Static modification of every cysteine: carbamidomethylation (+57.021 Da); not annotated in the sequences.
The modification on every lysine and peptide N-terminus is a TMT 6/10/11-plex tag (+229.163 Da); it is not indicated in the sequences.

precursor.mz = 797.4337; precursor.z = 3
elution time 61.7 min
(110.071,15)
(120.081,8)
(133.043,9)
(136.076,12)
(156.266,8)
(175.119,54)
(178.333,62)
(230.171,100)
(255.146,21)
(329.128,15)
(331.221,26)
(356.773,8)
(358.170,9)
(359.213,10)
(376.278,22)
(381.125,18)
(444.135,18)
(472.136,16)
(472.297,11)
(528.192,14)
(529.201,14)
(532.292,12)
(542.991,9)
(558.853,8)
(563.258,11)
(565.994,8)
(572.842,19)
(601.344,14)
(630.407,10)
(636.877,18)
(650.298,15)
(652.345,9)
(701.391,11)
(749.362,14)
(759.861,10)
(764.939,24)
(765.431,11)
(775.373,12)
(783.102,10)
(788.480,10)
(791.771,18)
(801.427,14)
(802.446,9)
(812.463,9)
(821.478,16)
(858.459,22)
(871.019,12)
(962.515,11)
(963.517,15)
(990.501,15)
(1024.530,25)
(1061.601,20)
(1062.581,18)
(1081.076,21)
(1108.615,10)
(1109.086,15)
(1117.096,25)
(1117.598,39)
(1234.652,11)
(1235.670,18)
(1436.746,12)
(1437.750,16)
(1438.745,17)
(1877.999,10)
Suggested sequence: IEEWKQQQLVSGMAER
ID confidence: 99%
Not ruled out: none in contention
Theoretical neutral mass: 2389.2830 Da; Mass error: -1.5 ppm; Matched intensity: 36%; Organism: Homo sapiens; Stretches of unproven order: G12-E15
Peaks accounted for: 175.119 is y1, 230.171 is cleaved tag, 358.170 is y3-NH3, 472.297 is b2, 563.258 is y5, 572.842 is b5^2+, 601.344 is b3, 636.877 is b6^2+, 650.298 is y6, 749.362 is y7, 764.939 is b8^2+, 791.771 is precursor-NH3^3+, 802.446 is y12^2+, 812.463 is b9-H2O^2+, 821.478 is b9^2+, 871.019 is b10^2+, 990.501 is y9, 1024.530 is y15^2+

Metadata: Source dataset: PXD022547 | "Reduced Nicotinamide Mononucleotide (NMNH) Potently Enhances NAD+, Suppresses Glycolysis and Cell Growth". The sample under study is from Homo sapiens. Sample details: material: cultured cells. enzyme=trypsin. The measurements used Orbitrap Fusion Lumos as the mass spectrometer and HCD for fragmentation.